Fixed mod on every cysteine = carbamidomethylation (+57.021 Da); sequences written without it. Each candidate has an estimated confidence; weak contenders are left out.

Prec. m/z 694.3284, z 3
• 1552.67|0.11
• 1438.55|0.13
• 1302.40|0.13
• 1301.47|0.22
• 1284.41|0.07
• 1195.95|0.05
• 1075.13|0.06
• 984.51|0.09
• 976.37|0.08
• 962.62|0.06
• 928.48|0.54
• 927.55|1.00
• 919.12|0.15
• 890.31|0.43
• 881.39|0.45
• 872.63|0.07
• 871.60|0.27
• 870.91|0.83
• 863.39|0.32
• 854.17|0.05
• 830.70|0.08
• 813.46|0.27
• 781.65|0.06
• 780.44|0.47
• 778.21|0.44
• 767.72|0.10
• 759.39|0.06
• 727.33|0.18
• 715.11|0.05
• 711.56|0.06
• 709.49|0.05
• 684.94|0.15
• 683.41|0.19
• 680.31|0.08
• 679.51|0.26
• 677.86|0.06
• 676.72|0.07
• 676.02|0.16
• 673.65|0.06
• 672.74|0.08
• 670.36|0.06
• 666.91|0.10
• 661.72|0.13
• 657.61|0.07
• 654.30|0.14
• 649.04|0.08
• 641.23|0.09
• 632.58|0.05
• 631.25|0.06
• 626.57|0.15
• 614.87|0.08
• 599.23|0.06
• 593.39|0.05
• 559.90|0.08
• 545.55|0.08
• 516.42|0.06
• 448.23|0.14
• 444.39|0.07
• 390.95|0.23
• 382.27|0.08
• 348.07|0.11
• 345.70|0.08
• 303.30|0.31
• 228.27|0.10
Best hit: INIDATDSGGELDPHGADQR
Reliability: high
Modified residues: none | Theoretical neutral mass: 2079.9457 Da | Share of listed intensity explained: 50% | Bond coverage: 10 of 19 | Source protein: Macrofage activating glycoprotein (M408DRAFT_332704, A0A0C2W8Q9) | Protein's organism: Serendipita vermifera | Termini: one end was not made by the enzyme | Stretches of unproven order: D4-A5, D7-S8, G9-L12, H15-D18, Q19-R20
Annotated peaks:
ion	m/z
y2 +QR	303.30
y6	683.41
y7 +P	780.44
y7^2+	390.95
y8^2+ +D	448.23
y12^2+	626.57
y14^2+ +DS	727.33
y15^2+ +T	778.21
y17^2+ +DA	870.91
y18^2+ +I	927.55
y19^2+ +N	984.51
b2 +IN	228.27
b13	1301.47
b18^2+	890.31
b15-H2O^2+	759.39
y16^2+ or b8-NH3	813.46
b13 13C	1302.40

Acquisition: This sample is of Serendipita vermifera MAFF 305830 origin. Recorded for this sample: method: 2D LC-MS/MS, LTQ Orbitrap. Digestion protease: trypsin. Fragment masses are of low resolution, good to about 0.5 m/z.